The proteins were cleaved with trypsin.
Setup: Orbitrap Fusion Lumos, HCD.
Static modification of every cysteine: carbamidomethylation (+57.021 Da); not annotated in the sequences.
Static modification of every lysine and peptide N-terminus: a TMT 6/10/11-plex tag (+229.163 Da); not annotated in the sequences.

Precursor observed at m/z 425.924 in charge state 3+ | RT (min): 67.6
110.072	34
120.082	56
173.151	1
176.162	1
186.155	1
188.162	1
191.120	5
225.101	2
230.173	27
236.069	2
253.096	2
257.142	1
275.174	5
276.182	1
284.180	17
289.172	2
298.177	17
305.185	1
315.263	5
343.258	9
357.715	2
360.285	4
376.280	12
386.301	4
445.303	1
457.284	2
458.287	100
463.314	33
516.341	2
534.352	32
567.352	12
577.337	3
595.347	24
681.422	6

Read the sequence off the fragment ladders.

The precursor sits at m/z 425.924 with charge 3+, so the neutral mass is 1274.750 Da.

Series: y; read from: C-terminus; start: water plus a proton (19.018):
y1 376.280: +357.262 = K(+229.16)
y2 463.314: +87.034 = S
y3 534.352: +71.038 = A
y4 681.422: +147.070 = F
From: last y ion; to: whole peptide (MH+); difference: 594.34 = a gap that this step does not resolve

Series: b; read from: N-terminus; start: a proton (1.007):
b1 343.258: +342.251 = L/I with the terminal +229.16
b2 458.287: +115.029 = D
b3 595.347: +137.060 = H

The peptide in the match is IDHFASK, at 1274.739 Da by calculation. Note that the steps do not separate L from I.

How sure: 0.99
What each peak is: 110.072 -> immonium H, 120.082 -> immonium F, 225.101 -> internal-DH-CO, 230.173 -> tag ion, 253.096 -> internal-DH, 289.172 -> b3-H2O 2+, 298.177 -> b3 2+, 315.263 -> a1, 343.258 -> b1, 376.280 -> y1, 445.303 -> y2-H2O, 458.287 -> b2, 463.314 -> y2, 516.341 -> y3-H2O, 534.352 -> y3, 567.352 -> a3, 577.337 -> b3-H2O, 595.347 -> b3, 681.422 -> y4